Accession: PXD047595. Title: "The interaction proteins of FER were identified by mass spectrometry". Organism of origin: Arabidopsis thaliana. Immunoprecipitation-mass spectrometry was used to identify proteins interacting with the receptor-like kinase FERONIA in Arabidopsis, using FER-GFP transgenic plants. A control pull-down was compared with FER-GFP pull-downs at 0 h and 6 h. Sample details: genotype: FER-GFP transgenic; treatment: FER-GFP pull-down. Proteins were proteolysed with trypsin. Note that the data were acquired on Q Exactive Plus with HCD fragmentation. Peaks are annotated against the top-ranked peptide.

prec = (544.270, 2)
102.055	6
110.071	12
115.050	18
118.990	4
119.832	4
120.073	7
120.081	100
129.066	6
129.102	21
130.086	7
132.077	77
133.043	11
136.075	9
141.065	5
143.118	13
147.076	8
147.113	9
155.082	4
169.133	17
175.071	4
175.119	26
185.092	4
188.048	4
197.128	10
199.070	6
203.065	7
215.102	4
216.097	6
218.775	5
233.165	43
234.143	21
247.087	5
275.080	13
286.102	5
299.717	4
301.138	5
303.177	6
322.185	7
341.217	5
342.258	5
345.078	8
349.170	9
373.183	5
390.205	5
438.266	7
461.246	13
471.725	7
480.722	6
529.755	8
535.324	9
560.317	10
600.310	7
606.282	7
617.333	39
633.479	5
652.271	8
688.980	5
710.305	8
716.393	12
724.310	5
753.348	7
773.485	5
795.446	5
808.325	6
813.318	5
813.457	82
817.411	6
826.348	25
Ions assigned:
ion	m/z
y1 +R	175.12
y2 +Q	303.18
y3 +S	390.21
y4 +A	461.25
y5 +V	560.32
y6 +G	617.33
y7 +V	716.39
y8 +P	813.46
b2 +NC[Carbamidomethyl]	275.08
y3-NH3	373.18
y6-NH3	600.31
y8-H2O	795.45
a2	247.09
Imm-C(cam)	133.04
Sequence: NC[Carbamidomethyl]PVGVASQR
Reliability: very high, 99%
Close rivals: none close
Elemental formula: C43H74N16O15S
Theoretical neutral mass: 1086.5240 Da
Cleavage: one end was not made by the enzyme
Stretches of unproven order: N1-C2